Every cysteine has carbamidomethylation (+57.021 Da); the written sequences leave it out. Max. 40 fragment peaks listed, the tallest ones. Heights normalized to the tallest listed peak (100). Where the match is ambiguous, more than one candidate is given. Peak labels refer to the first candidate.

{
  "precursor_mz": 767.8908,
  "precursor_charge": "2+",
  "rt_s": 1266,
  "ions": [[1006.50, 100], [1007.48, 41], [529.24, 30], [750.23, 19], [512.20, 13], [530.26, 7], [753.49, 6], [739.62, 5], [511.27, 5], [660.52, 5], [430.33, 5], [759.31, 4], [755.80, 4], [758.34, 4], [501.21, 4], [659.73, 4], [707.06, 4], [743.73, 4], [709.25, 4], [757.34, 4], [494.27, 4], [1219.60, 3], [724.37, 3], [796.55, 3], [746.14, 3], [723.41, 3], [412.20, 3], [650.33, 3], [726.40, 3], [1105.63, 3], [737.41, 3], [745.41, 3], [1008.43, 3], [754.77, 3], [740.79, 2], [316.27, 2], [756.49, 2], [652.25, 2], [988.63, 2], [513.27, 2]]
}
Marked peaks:
709.25  y7
796.55  y8 +S
1006.50  y10 +PL
1105.63  y11 +V
1219.60  y12 +N
724.37  y14²⁺ +EV
316.27  b3 +SEV
430.33  b4 +N
529.24  b5 +V
988.63  y10-H2O
412.20  b4-H2O
511.27  b5-H2O
512.20  b5-NH3
501.21  a5
513.27  b5-NH3 13C
530.26  b5 13C
1007.48  y10 13C
Suggested sequence: SEVNVPLSFSDAAAK
Certainty: 99%
Elemental formula: C67H107N17O24
Error: -0.3 ppm
Intensity explained: 71%
Backbone bonds with an ion: 6 of 14
Source protein: Iron-sulfur cluster insertion protein ErpA (erpA, Q9KU96)
Protein positions: 2-16
Species: Vibrio cholerae
Observed mass: 1533.767 Da

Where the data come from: Derived from Vibrio cholerae. Conditions of this sample: strain: N16961 (El Tor O1); material: culture supernatant; genotype: wild type; medium: LB broth; fraction: gel segment 10. The proteins underwent trypsin digestion. The spectra were recorded on LTQ Orbitrap Velos. Fragments were measured at unit resolution, so match them within 0.5 m/z.